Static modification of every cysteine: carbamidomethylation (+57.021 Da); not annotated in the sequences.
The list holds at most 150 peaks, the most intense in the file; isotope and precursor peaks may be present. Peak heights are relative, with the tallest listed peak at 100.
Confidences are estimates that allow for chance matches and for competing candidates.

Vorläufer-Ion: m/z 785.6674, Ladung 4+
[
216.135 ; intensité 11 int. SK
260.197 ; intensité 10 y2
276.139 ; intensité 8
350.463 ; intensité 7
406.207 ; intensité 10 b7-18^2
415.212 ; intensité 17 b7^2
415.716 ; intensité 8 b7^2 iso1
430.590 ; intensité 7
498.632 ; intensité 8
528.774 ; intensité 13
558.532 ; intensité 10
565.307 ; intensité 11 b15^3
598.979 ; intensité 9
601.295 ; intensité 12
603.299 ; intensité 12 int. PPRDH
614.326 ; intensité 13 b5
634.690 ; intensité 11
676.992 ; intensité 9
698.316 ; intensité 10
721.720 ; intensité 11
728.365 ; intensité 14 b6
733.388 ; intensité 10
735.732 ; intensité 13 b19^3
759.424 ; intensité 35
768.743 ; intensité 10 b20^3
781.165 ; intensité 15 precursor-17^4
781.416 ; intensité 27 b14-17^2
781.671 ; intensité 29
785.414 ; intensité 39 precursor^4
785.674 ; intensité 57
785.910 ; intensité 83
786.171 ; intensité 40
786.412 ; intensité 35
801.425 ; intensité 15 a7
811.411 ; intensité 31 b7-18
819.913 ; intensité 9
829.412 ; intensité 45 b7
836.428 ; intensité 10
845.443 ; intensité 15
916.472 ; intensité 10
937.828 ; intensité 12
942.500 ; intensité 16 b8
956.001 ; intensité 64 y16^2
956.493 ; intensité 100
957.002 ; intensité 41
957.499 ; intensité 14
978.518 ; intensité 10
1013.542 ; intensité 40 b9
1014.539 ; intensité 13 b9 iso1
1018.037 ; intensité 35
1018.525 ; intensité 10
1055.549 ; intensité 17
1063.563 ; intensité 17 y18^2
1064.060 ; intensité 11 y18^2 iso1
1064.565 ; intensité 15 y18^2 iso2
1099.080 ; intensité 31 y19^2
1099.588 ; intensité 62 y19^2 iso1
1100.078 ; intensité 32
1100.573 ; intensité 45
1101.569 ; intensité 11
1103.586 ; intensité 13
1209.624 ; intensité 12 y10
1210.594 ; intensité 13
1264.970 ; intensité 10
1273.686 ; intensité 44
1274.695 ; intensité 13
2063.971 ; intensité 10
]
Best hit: SRQELNTIASKPPRDHVFQVNNFEALK isolated at M+1 (90%)
Modified residues: none | Backbone bonds with an ion: 11 of 26 | Protein match: Integrin alpha-M (ITGAM, P11215) | Order not shown by the fragments: S1-L5, S10-K11, P12-D15, H16-V17, F18-Q19, N21-A25, L26-K27

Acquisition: Species sampled: Homo sapiens. Sample conditions: material: extracellular vesicles from monocyte-derived macrophages. Proteins were subjected to digestion with trypsin. Fragmentation method: HCD.